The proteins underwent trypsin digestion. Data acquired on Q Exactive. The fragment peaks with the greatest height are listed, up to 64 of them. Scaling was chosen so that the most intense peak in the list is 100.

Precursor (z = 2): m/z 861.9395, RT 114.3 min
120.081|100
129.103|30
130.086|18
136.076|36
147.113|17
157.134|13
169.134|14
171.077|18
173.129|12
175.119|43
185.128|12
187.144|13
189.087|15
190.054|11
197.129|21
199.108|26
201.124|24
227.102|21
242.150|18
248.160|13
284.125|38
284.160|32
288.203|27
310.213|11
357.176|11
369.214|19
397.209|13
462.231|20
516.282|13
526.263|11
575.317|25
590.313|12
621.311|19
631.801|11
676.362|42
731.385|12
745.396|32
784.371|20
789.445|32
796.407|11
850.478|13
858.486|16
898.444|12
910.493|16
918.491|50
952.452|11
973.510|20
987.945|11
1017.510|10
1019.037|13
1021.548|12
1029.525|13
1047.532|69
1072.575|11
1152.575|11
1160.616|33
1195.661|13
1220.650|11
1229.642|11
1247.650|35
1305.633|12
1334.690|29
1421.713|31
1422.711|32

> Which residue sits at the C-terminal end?
R, arginine.

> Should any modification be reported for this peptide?
Nope.

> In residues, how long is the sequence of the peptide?
The peptide has 16 residues.

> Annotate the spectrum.
175.119 -> y1, 462.231 -> y4, 575.317 -> y5, 789.445 -> y7, 918.491 -> y8, 1160.616 -> y10, 1247.650 -> y11, 1334.690 -> y12, 1421.713 -> y13, 189.087 -> b2, 1047.532 -> b10, 1229.642 -> y11-H2O, 171.077 -> b2-H2O, 284.160 -> b3-H2O, 1422.711 -> y13 13C

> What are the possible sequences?
1. STISSSLEELTLSAER (0.99)

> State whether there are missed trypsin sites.
No.

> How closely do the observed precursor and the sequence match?
That is an error of -2.2 ppm, since the calculated m/z is 861.9414.

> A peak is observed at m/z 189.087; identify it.
At m/z 189.087: b2, corresponding to the first 2 residues (ST), charge 1+.

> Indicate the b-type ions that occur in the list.
b2 and b10.